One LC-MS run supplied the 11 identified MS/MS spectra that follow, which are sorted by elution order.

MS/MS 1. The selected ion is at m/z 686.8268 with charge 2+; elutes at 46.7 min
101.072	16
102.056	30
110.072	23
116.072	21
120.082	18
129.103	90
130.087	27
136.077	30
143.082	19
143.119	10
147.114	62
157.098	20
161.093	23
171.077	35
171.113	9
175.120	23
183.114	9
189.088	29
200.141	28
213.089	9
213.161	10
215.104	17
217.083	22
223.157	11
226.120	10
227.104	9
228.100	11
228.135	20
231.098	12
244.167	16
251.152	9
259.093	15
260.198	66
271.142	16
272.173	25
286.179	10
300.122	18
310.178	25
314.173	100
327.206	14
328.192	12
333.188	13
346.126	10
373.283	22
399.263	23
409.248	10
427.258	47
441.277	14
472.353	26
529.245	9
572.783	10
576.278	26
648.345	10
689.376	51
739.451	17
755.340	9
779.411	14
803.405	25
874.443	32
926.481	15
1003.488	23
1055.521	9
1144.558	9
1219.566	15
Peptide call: STEEFNQQVYK [almost certain]
Backbone bonds with an ion: 8 of 10
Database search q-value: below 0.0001
Order not fixed by the main ion series: S1-T2
Assignments: 101.072 immonium Q; 102.056 immonium E; 120.082 immonium F; 129.103 y(1)-18; 130.087 y(1)-17; 136.077 immonium Y; 147.114 y(1); 161.093 a(2); 171.077 b(2)-18; 189.088 b(2); 300.122 b(3)-18; 310.178 y(2); 333.188 y(5)^2+; 409.248 y(3); 648.345 y(5)-17; 779.411 y(6); 926.481 y(7); 1055.521 y(8)

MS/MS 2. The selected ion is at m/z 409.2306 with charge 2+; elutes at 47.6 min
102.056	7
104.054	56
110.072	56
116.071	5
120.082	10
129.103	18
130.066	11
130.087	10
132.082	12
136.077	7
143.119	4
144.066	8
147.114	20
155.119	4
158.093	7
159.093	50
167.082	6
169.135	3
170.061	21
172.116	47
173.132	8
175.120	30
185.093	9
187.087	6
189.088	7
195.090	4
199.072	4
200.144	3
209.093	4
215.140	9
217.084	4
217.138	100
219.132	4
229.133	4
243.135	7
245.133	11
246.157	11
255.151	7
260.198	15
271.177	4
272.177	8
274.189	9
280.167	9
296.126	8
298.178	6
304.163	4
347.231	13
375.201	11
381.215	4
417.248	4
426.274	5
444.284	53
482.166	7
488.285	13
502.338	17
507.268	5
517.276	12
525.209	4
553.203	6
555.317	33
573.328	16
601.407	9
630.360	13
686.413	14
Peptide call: MIEPSLK [almost certain]
Backbone bonds with an ion: 6 of 6
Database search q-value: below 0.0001
Order not fixed by the main ion series: none
Assignments: 102.056 immonium E; 104.054 immonium M; 129.103 y(1)-18; 130.087 y(1)-17; 147.114 y(1); 217.138 a(2); 245.133 b(2); 260.198 y(2); 280.167 int(PSL-18); 298.178 int(PSL); 347.231 y(3); 426.274 y(4)-18; 444.284 y(4); 555.317 y(5)-18; 573.328 y(5); 686.413 y(6)

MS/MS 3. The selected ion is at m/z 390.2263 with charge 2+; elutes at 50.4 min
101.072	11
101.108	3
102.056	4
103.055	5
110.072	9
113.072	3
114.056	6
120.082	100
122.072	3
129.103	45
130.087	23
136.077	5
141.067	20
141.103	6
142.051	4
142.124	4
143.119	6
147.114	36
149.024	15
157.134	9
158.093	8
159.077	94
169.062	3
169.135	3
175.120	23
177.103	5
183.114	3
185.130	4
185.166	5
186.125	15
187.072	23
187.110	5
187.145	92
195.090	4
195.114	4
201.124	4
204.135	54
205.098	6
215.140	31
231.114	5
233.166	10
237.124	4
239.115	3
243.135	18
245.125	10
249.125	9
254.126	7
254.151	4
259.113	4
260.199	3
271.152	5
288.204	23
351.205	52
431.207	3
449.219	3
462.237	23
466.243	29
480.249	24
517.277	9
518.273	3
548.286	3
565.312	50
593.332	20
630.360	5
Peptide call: TLVGFSR [highly likely]
Backbone bonds with an ion: 3 of 6
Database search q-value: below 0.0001
Order not fixed by the main ion series: T1-L2, G4-S6
Assignments: 120.082 immonium F; 158.093 y(1)-17; 175.120 y(1); 187.145 a(2); 215.140 b(2); 245.125 y(2)-17; 449.219 y(4)-17; 466.243 y(4); 548.286 y(5)-17; 565.312 y(5)

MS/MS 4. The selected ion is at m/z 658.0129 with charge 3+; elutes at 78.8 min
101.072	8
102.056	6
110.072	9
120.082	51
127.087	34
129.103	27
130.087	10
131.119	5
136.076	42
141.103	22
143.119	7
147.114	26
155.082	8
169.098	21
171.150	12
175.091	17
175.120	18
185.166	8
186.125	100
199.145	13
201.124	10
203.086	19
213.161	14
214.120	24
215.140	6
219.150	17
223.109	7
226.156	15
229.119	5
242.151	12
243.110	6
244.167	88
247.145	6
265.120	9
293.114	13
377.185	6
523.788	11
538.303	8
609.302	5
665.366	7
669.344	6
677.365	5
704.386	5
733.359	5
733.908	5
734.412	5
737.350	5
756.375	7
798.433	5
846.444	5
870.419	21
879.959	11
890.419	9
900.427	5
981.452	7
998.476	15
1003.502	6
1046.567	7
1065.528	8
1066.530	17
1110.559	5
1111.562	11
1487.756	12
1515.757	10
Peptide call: NVYEIGQERPDNISIPK [highly likely]
Backbone bonds with an ion: 6 of 16
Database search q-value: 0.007
Order not fixed by the main ion series: N1-V2, G6-I15
Assignments: 101.072 immonium Q; 102.056 immonium E; 129.103 y(1)-18; 130.087 y(1)-17; 136.076 immonium Y; 147.114 y(1); 186.125 a(2); 214.120 b(2); 226.156 y(2)-18; 244.167 y(2); 377.185 b(3); 677.365 y(12)^2+; 733.908 y(13)^2+; 734.412 y(13)^2+ isotope; 798.433 y(14)^2+; 879.959 y(15)^2+
Likely interfering peptide: AMLQNSMSLYR, 2+, precursor 657.33. Ions: 175.120 y(1); 203.086 b(2); 538.303 y(4); 669.344 y(5); 756.375 y(6); 870.419 y(7); 998.476 y(8); 1111.562 y(9)

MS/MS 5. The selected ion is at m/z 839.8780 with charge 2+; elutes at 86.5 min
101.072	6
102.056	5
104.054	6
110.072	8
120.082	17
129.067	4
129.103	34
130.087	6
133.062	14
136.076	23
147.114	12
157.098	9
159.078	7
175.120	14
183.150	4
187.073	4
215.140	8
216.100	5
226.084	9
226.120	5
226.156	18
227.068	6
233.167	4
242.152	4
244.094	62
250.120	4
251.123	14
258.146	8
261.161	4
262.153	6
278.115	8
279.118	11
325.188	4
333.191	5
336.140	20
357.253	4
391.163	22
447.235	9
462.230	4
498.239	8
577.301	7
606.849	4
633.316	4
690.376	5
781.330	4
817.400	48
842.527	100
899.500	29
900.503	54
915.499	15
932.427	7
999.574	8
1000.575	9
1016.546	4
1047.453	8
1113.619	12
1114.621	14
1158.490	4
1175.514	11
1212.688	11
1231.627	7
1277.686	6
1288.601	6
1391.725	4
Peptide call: DQFLQDDPSWGQSR [almost certain]
Backbone bonds with an ion: 10 of 13
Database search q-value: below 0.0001
Order not fixed by the main ion series: D1-Q2, P8-S9, G11-Q12
Assignments: 101.072 immonium Q; 120.082 immonium F; 175.120 y(1); 216.100 a(2); 226.084 b(2)-18; 227.068 b(2)-17; 244.094 b(2); 262.153 y(2); 391.163 b(3); 447.235 y(4); 633.316 y(5); 817.400 y(7); 932.427 y(8); 1047.453 y(9); 1158.490 y(10)-17; 1175.514 y(10); 1288.601 y(11)
Likely interfering peptide: MFGLGGTTPQISSQQK, 2+, precursor 840.43. Ions: 147.114 y(1); 279.118 b(2); 336.140 b(3); 577.301 y(5); 915.499 y(8); 1016.546 y(9); 1231.627 y(12)

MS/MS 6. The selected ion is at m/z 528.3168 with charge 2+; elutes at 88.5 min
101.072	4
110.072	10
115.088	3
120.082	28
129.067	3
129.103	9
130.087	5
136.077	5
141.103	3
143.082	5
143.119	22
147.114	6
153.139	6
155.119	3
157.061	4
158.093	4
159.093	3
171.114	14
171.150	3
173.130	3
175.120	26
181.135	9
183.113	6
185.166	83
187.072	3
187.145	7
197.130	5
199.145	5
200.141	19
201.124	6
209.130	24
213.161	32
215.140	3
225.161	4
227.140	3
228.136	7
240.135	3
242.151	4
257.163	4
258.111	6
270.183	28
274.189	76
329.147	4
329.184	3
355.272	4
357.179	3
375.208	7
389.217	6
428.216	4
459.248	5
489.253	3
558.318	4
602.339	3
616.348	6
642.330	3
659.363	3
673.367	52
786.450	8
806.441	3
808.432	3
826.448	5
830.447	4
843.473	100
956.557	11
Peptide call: VLGIGNIDVR [almost certain]
Backbone bonds with an ion: 8 of 9
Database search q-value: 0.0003
Order not fixed by the main ion series: N6-I7
Assignments: 143.119 int(LG-28); 158.093 y(1)-17; 171.114 int(LG); 175.120 y(1); 185.166 a(2); 200.141 int(NI-28); 213.161 b(2); 228.136 int(NI); 257.163 y(2)-17; 270.183 b(3); 274.189 y(2); 389.217 y(3); 616.348 y(5); 673.367 y(6); 786.450 y(7); 826.448 y(8)-17; 843.473 y(8); 956.557 y(9)

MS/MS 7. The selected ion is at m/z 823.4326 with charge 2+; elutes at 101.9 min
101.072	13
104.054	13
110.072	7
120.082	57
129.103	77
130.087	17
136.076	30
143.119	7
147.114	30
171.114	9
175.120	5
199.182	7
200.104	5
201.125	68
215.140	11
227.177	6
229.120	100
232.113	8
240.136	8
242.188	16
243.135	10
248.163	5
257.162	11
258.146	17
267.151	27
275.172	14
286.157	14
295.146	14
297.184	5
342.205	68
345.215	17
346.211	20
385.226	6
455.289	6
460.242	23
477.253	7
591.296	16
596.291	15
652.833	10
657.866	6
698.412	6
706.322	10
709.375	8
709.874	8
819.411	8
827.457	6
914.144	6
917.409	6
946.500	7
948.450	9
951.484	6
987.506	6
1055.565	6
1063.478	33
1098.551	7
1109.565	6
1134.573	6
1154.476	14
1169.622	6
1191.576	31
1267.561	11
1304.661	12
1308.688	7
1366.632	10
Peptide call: DILLKDELDNMAQK [almost certain]
Backbone bonds with an ion: 12 of 13
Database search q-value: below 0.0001
Order not fixed by the main ion series: D1-I2
Assignments: 101.072 immonium Q; 104.054 immonium M; 129.103 y(1)-18; 130.087 y(1)-17; 147.114 y(1); 199.182 int(IL-28); 200.104 int(AQ); 201.125 a(2); 215.140 int(EL-28); 227.177 int(IL); 229.120 b(2); 242.188 int(LK); 243.135 int(EL); 257.162 y(2)-18; 258.146 y(2)-17; 275.172 y(2); 342.205 b(3); 346.211 y(3); 455.289 b(4); 477.253 y(4); 591.296 y(5); 596.291 y(10)^2+; 652.833 y(11)^2+; 698.412 b(6); 706.322 y(6); 709.375 y(12)^2+; 709.874 y(12)^2+ isotope; 819.411 y(7); 827.457 b(7); 948.450 y(8); 1055.565 b(9); 1063.478 y(9); 1169.622 b(10); 1191.576 y(10); 1304.661 y(11)

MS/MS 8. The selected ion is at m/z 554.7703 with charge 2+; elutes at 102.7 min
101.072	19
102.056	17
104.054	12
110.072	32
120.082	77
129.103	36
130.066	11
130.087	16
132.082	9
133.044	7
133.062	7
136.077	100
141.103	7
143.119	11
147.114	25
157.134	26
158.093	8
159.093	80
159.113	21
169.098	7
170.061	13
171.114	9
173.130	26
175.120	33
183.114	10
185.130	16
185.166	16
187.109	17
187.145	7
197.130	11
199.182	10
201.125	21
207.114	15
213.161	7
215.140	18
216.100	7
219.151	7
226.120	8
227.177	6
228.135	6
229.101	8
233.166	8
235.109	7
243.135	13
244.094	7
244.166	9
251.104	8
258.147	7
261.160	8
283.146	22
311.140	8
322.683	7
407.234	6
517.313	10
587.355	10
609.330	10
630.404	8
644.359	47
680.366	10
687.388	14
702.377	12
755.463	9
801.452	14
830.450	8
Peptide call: YDWPQMLR [highly likely]
Backbone bonds with an ion: 3 of 7
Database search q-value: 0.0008
Order not fixed by the main ion series: Y1-D2, P4-L7
Assignments: 101.072 immonium Q; 104.054 immonium M; 136.077 immonium Y; 158.093 y(1)-17; 159.093 immonium W; 175.120 y(1); 251.104 a(2); 322.683 y(5)^2+; 644.359 y(5); 830.450 y(6)

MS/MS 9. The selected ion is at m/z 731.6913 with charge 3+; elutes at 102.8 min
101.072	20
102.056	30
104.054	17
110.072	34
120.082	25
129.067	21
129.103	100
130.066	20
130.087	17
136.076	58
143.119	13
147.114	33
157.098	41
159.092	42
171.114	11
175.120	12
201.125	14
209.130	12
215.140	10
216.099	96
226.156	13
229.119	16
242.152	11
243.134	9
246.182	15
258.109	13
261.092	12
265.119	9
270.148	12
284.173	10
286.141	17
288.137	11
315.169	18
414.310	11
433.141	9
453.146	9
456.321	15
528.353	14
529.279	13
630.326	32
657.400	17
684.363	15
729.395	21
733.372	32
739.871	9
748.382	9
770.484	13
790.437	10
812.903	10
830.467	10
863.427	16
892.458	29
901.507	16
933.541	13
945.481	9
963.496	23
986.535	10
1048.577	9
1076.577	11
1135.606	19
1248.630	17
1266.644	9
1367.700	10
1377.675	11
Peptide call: TNVEAGIMEGDLAYVTTGSHK [almost certain]
Backbone bonds with an ion: 12 of 20
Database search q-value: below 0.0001
Order not fixed by the main ion series: T1-N2, E4-M8, G10-D11, T17-S19
Assignments: 102.056 immonium E; 104.054 immonium M; 110.072 immonium H; 129.103 y(1)-18; 130.087 y(1)-17; 136.076 immonium Y; 147.114 y(1); 216.099 b(2); 242.152 int(AGI); 258.109 int(EAG); 284.173 y(2); 286.141 int(GDL); 315.169 b(3); 433.141 int(MEGD); 529.279 y(5); 630.326 y(6); 729.395 y(7); 892.458 y(8); 945.481 y(9)-18; 963.496 y(9); 1076.577 y(10); 1248.630 y(12); 1377.675 y(13)

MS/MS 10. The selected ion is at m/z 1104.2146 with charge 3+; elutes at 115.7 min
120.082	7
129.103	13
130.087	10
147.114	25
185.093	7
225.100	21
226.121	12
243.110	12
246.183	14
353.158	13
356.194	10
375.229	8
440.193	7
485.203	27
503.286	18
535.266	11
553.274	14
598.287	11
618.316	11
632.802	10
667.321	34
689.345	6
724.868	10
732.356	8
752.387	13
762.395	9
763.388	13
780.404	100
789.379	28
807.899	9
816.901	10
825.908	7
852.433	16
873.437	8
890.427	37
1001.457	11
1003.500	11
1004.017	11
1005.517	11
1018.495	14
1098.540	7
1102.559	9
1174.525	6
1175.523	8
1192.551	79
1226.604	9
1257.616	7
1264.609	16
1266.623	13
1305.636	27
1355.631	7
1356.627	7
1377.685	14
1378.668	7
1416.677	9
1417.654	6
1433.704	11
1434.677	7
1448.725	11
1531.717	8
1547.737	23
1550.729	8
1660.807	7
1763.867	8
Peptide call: SHQSLNLPQGSDIATTLNQLSSQTGNDQEVK [almost certain]
Backbone bonds with an ion: 24 of 30
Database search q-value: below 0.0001
Order not fixed by the main ion series: S1-H2, P8-Q9, G10-D12
Assignments: 129.103 y(1)-18; 130.087 y(1)-17; 147.114 y(1); 225.100 b(2); 226.121 int(PQ); 243.110 int(NQ); 246.183 y(2); 353.158 b(3); 356.194 int(LNQ); 375.229 y(3); 440.193 b(4); 485.203 int(PQGSD); 503.286 y(4); 535.266 b(5)-18; 553.274 b(5); 598.287 int(PQGSDI); 618.316 y(5); 632.802 b(12)^2+; 667.321 b(6); 689.345 b(13)^2+; 724.868 b(14)^2+; 732.356 y(6); 762.395 b(7)-18; 780.404 b(7); 789.379 y(7); 816.901 b(16)-18^2+; 825.908 b(16)^2+; 890.427 y(8); 1001.457 y(9)-17; 1003.500 b(19)^2+; 1005.517 b(9); 1018.495 y(9); 1098.540 parent-17^3+; 1175.523 y(11)-17; 1192.551 y(11); 1257.616 y(24)-17^2+; 1264.609 b(12); 1305.636 y(12); 1377.685 b(13); 1416.677 y(13)-17; 1433.704 y(13); 1448.725 b(14); 1547.737 y(14); 1660.807 y(15)

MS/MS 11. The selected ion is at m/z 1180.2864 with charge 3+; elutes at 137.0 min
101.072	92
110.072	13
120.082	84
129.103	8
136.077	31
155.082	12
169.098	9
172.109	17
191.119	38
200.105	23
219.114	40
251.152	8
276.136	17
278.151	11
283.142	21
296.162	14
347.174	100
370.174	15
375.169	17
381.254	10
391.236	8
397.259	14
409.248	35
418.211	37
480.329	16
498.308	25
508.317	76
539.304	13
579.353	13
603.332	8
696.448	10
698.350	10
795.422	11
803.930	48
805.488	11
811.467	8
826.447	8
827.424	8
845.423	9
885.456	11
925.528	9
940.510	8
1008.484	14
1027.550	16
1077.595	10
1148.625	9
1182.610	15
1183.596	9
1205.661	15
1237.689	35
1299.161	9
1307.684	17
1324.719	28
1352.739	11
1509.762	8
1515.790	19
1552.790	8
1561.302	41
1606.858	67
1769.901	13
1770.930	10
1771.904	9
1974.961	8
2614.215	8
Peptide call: AFQAPPTIVPTVSGGAAGFYPGQSPISEDVVTHLK [highly likely]
Backbone bonds with an ion: 15 of 34
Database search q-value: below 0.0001
Order not fixed by the main ion series: A1-F2, P5-I8, P10-F19, P21-Q23, P25-I26, H33-K35
Assignments: 101.072 immonium Q; 110.072 immonium H; 120.082 immonium F; 129.103 y(1)-18; 136.077 immonium Y; 155.082 int(PG); 169.098 int(AP); 172.109 int(QA-28); 191.119 a(2); 200.105 int(QA); 219.114 b(2); 251.152 int(HL); 276.136 int(FQ); 278.151 int(PPT-18); 283.142 int(PGQ); 296.162 int(PPT); 347.174 b(3); 370.174 int(PGQS); 397.259 y(3); 409.248 int(PPTI); 418.211 b(4); 498.308 y(4); 508.317 int(PPTIV); 579.353 y(5)-18; 696.448 y(6); 795.422 y(15)-17^2+; 803.930 y(15)^2+; 811.467 y(7); 826.447 b(8); 885.456 y(16)^2+; 925.528 b(9); 940.510 y(8); 1027.550 y(9); 1205.661 b(12)-17; 1237.689 y(11); 1299.161 y(26)-17^2+; 1307.684 y(26)^2+; 1324.719 y(12); 1552.790 y(31)-17^2+; 1561.302 y(31)^2+; 1606.858 y(15); 1769.901 b(19)

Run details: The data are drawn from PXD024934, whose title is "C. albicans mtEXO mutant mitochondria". In terms of species, the sample is from Candida albicans. Sample conditions: material: isolated mitochondria; extract: FASP trypsin digest. Digestion was done with trypsin. Acquired on LTQ Orbitrap Elite with HCD.